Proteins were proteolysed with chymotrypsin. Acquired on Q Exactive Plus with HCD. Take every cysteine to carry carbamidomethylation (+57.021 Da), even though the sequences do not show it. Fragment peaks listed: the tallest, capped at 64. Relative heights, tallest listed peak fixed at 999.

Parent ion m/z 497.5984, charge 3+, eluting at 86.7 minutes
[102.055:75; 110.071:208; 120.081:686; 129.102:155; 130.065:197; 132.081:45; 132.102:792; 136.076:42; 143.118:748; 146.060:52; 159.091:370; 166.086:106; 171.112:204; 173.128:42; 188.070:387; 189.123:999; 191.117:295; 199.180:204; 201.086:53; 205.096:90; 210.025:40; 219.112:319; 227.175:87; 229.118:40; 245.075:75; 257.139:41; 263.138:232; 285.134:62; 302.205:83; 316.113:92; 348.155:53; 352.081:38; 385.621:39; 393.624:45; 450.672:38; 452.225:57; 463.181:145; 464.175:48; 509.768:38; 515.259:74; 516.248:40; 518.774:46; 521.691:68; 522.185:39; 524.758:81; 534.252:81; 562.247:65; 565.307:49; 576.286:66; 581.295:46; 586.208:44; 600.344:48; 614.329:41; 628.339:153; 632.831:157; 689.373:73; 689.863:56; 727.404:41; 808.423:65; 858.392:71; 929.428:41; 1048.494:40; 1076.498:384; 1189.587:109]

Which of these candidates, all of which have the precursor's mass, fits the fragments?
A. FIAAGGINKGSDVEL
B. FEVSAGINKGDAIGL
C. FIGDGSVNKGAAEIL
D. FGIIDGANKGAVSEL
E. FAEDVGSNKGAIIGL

Which one? E, FAEDVGSNKGAIIGL. Matches (b and y ions) = 1 for A, 5 for B, 1 for C, 2 for D and 9 for E.

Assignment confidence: 99%
Fragment ions: {"y(1) +L": 132.102, "y(2) +G": 189.123, "y(3) +I": 302.205, "b(2) +FA": 219.112, "b(3) +E": 348.155, "b(4) +D": 463.181, "b(5) +V": 562.247, "b(11)": 1076.498, "b(12) +I": 1189.587, "y(2)-H2O": 171.112, "a(2)": 191.117, "a(5)": 534.252, "internal II-CO": 199.180, "internal AE": 201.086, "internal II": 227.175, "internal ED": 245.075, "internal AED": 316.113, "Imm-E": 102.055, "Imm-F": 120.081}